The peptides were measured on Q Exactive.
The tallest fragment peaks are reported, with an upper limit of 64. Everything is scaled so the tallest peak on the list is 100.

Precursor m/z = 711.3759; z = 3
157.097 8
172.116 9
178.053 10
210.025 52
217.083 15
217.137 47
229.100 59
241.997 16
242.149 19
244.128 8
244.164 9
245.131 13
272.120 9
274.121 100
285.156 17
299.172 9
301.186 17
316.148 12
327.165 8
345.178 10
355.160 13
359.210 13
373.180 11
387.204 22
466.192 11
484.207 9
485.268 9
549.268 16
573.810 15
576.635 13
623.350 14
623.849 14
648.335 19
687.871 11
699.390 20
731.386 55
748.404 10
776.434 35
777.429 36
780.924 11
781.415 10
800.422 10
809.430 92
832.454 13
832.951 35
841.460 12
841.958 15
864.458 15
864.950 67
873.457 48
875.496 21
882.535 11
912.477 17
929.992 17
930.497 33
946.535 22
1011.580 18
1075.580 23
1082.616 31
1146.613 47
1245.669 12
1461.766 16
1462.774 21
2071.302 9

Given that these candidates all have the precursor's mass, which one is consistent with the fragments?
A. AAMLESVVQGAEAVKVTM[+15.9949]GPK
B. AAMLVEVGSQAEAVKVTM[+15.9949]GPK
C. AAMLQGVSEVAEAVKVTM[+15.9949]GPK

AAMLQGVSEVAEAVKVTM[+15.9949]GPK, labeled C. Matches (b and y ions) = 14 for A, 14 for B and 21 for C.

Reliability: 0.99
Peak assignments:
- 157.097: internal GV
- 217.083: internal SE
- 217.137: internal ML-28
- 242.149: internal LQ
- 244.128: internal GVS
- 244.164: y2
- 245.131: internal ML
- 272.120: internal AEA
- 274.121: b3
- 285.156: internal QGV
- 299.172: internal LQG
- 301.186: y3
- 316.148: internal VSE
- 359.210: a4
- 387.204: b4
- 485.268: y5-64
- 549.268: y5
- 573.810: y11(2+)
- 623.350: y12(2+)
- 623.849: y12(2+)+i
- 648.335: y6
- 687.871: y13(2+)
- 699.390: y14-64(2+)
- 731.386: y14(2+)
- 776.434: y7
- 777.429: y16-64(2+)
- 780.924: y15(2+)
- 781.415: y15(2+)+i
- 800.422: y16-18(2+)
- 809.430: y16(2+)
- 841.460: y17-64(2+)
- 841.958: y17-64(2+)+i
- 864.458: y17-18(2+)
- 864.950: y17-17(2+)
- 873.457: y17(2+)
- 875.496: y8
- 882.535: y9-64
- 929.992: y18(2+)
- 930.497: y18(2+)+i
- 946.535: y9
- 1011.580: y10-64
- 1075.580: y10
- 1082.616: y11-64
- 1146.613: y11
- 1245.669: y12
- 1461.766: y14
- 1462.774: y14+i